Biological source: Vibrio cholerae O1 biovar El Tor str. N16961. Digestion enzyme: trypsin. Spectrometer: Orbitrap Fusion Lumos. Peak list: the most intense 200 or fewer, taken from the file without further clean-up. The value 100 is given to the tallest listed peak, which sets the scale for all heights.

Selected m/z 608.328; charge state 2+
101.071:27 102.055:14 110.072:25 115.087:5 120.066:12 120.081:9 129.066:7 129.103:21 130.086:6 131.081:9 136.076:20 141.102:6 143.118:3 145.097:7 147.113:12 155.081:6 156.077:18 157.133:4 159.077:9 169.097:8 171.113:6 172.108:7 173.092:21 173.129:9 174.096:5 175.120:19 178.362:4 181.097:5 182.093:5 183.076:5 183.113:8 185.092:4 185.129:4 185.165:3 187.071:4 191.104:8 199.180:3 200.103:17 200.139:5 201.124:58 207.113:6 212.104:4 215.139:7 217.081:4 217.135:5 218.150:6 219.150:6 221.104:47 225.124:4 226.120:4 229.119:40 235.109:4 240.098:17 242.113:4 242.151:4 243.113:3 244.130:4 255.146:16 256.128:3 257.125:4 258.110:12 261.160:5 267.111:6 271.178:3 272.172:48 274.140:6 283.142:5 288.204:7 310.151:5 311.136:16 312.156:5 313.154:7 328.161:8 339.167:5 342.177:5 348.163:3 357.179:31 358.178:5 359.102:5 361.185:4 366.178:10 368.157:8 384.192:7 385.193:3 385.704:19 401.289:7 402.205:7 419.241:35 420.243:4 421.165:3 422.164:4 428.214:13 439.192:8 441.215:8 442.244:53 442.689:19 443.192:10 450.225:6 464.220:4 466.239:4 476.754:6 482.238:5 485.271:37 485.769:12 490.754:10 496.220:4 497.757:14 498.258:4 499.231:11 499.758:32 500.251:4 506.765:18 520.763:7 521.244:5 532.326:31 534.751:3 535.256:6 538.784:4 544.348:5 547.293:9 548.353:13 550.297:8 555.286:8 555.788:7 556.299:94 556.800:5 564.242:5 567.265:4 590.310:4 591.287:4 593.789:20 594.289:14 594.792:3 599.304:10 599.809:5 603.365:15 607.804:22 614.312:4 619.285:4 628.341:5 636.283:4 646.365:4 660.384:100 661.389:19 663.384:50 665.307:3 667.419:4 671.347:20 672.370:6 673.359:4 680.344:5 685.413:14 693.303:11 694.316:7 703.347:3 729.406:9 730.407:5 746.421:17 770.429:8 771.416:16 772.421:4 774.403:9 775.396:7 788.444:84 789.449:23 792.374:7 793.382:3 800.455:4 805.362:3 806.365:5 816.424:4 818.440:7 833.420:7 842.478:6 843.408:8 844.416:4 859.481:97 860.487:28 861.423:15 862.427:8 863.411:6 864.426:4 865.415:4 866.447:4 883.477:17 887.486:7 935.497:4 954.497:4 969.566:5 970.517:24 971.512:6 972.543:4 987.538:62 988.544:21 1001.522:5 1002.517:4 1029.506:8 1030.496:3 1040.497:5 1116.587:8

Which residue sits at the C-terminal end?
The residue is arginine (R).

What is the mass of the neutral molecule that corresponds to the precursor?
The expression (m/z − 1.00728) × 2 evaluates to 1214.641 Da.

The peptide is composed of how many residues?
It contains 11 residues.

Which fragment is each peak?
101.07 = immonium Q, 102.06 = immonium E, 120.08 = immonium F, 175.12 = y1, 201.12 = a2, 229.12 = b2, 242.15 = int. GAL, 255.15 = y2-NH3, 257.13 = int. AQG, 272.17 = y2, 328.16 = int. QAQ, 339.17 = b3-H2O, 357.18 = b3, 358.18 = b3 M+1, 419.24 = y3, 420.24 = y3 M+1, 428.21 = b4, 532.33 = y4, 603.37 = y5, 660.38 = y6, 661.39 = y6 M+1, 771.42 = y7-NH3, 772.42 = y7-NH3 M+1, 788.44 = y7, 789.45 = y7 M+1, 859.48 = y8, 860.49 = y8 M+1, 970.52 = y9-NH3, 971.51 = y9-NH3 M+1, 987.54 = y9, 988.54 = y9 M+1, 1116.59 = y10

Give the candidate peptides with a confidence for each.
VEQAQGALFPR (confidence 99%)